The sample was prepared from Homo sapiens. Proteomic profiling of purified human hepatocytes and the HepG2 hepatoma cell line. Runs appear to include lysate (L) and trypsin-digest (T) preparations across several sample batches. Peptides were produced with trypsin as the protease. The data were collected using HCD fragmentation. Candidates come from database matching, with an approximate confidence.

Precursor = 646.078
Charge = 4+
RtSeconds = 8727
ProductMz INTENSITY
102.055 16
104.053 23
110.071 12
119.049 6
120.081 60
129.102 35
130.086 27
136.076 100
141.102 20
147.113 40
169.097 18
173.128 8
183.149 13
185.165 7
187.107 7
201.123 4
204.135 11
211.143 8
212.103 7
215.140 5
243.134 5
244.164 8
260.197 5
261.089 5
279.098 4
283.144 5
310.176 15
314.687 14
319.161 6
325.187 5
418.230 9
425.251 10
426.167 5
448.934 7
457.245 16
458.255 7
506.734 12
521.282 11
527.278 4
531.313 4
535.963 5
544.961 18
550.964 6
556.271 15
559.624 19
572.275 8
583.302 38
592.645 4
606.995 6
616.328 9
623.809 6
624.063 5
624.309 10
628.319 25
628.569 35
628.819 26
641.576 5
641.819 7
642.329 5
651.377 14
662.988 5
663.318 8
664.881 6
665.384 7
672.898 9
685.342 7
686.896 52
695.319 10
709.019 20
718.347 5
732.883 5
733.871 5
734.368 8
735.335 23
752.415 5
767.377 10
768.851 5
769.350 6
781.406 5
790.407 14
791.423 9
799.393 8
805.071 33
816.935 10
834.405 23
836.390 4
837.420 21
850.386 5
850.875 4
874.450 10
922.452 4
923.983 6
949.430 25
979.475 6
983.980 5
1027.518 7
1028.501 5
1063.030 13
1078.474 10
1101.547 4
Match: APLALERGLRGTHMEN[Deamidated]VYDFYK
Probability correct: 0.99
Theoretical neutral mass: 2580.2795 Da; Intensity explained: 68%; Cleavages seen: 13 of 21; Protein match: Hydroxymethylglutaryl-CoA synthase, mitochondrial (HMGCS2, P54868); Residues: 222-243; Precursor neutral mass: 2580.283 Da
Assignments: 136.076 Y immonium, 120.081 F immonium, 686.896 b13++, 147.113 y1, 583.302 b16+++, 628.569 y21++++ 13C, 129.102 y1-H2O, 805.071 y20+++, 130.086 y1-NH3, 628.819 y21++++ 13C2, 949.430 y7, 628.319 y21++++, 735.335 y5, 104.053 M immonium, 834.405 y6, 837.420 y21+++, 709.019 b19+++, 141.102 a2, 544.961 b15+++, 169.097 b2, 102.055 E immonium, 457.245 y3, 310.176 y2, 1063.030 b19++, 183.149 int. PL-CO, 110.071 H immonium, 816.935 b15++, 767.377 y19+++, 1078.474 y8, 874.450 b16++, 616.328 b17+++, 663.318 y16+++ 13C, 572.275 y4, 211.143 int. PL, 641.819 prec-NH3++++, 923.983 b17++, 752.415 b14++, 662.988 y16+++, 215.140 int. LE-CO, 261.089 int. ME, 243.134 int. LE, 641.576 prec-H2O++++, 426.167 int. YDF, 279.098 int. YD